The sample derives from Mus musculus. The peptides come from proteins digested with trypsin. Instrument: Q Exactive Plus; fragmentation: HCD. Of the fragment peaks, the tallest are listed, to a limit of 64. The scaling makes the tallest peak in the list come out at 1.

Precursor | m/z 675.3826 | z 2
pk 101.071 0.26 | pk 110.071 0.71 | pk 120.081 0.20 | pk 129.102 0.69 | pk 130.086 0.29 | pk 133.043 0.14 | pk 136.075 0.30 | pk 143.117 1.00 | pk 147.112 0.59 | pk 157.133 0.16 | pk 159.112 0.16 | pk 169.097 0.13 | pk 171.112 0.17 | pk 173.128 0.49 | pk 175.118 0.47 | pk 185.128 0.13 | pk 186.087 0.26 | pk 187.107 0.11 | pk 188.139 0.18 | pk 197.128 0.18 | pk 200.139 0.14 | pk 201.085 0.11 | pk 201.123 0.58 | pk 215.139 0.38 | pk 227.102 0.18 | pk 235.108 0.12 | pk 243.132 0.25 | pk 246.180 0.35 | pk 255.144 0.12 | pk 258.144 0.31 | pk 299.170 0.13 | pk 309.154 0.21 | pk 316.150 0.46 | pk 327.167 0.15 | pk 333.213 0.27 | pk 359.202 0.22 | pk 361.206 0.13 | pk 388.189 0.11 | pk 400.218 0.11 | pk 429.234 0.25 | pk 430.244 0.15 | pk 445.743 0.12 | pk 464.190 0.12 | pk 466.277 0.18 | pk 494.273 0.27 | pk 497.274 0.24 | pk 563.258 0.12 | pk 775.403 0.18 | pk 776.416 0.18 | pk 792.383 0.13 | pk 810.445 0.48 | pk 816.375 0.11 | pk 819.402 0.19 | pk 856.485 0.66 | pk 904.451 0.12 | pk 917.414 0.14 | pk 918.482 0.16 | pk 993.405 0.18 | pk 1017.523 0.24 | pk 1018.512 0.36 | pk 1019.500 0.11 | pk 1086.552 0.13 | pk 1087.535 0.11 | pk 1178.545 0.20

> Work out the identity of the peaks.
110.071 is immonium H; 129.102 is y(1)-H2O; 130.086 is y(1)-NH3; 147.112 is y(1); 173.128 is a(2); 201.123 is b(2); 246.180 is y(2); 258.144 is b(3); 333.213 is y(3); 400.218 is int(NVVS); 466.277 is a(5); 494.273 is b(5); 497.274 is y(9)(2+); 819.402 is b(8); 856.485 is y(8); 918.482 is b(9); 1086.552 is b(11)-H2O; 1087.535 is b(11)-NH3

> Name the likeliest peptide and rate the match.
SLGVHPNNVVSVK
Confidence: 99%

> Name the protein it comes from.
Kinesin-like protein KIF21A (Kif21a, Q9QXL2), residues 1380 to 1392.

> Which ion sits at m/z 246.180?
At m/z 246.180 the ion is y(2), which denotes the last 2 residues (VK), charge 1+.